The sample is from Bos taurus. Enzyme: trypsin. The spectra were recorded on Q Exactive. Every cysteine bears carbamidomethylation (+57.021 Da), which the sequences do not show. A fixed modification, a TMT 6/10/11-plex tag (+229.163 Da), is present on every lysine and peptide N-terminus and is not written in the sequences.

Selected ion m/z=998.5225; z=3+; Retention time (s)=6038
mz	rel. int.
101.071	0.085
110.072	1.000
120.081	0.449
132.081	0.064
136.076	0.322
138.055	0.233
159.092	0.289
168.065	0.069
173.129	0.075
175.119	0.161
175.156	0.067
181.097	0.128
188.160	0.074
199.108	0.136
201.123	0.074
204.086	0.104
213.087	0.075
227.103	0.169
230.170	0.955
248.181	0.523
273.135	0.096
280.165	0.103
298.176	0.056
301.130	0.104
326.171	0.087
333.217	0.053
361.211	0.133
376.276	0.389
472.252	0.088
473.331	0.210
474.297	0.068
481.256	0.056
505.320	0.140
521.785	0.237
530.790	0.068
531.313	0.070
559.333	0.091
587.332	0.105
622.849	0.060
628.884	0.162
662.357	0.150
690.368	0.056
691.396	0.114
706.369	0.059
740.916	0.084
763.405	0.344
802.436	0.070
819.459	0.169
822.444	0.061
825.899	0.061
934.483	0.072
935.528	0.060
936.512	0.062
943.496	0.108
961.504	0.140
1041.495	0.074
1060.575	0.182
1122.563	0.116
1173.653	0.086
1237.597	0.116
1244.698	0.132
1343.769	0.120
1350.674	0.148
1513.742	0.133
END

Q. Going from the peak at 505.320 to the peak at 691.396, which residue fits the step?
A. They sit 186.076 apart, and that matches tryptophan (W) (residue mass 186.079).

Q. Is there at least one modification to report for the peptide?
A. No.

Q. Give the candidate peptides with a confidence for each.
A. MIGMTPTVIAVHYLDSTDQWEK
Estimated probability: 99%

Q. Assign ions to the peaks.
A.
110.072: imm(H)
230.170: intact tag
376.276: y1
763.405: b5
136.076: imm(Y)
159.092: imm(W)
1060.575: b8
819.459: y4
662.357: b4
1350.674: y9
505.320: y2
961.504: b7
199.108: internal TP
1513.742: y10
361.211: b1
1244.698: b10
181.097: internal TP-H2O
1343.769: b11
1122.563: y7
1237.597: y8
691.396: y3
943.496: b7-H2O
301.130: internal HY
280.165: internal PTV-H2O
273.135: internal HY-CO
1173.653: b9
101.071: imm(Q)
740.916: b12++
173.129: internal TV-CO
201.123: internal TV
934.483: y5
531.313: b3
802.436: y4-NH3
474.297: b2
936.512: b15++
822.444: b13++
825.899: y11++
298.176: internal PTV
333.217: a1

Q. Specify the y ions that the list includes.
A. y1, y2, y3, y4, y5, y7, y8, y9, y10 and y11.